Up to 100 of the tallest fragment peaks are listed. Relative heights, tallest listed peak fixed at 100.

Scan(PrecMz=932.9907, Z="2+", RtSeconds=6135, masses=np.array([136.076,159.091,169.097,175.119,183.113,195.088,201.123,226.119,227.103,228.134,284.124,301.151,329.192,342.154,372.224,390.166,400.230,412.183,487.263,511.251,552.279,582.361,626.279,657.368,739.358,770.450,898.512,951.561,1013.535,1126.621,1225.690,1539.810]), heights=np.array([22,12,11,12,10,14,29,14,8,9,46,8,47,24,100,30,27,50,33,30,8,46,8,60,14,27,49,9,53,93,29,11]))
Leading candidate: DIPADQVLDQLGLSAPGR (confidence 0.99)
PTMs: none
Intensity explained: 68%
Bond coverage: 11 of 17
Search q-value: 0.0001
Order taken from the database: D1-P3, A4-Q6, G12-L13, P16-G17
Interpreted peaks:
1126.621  y11+
657.368  y7+
1013.535  y10+
412.183  int. PADQ
898.512  y9+
329.192  y3+
284.124  int. PAD
487.263  y5+
511.251  int. PADQV
1225.690  y12+
201.123  a2+
770.450  y8+
400.230  y4+
739.358  b7+
226.119  int. APG
175.119  y1+
1539.810  y15+
169.097  int. PA
228.134  int. QV

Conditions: Source species: Cajanus cajan. The sample: material: leaf. The digestion used trypsin. MS/MS acquired on Q Exactive HF.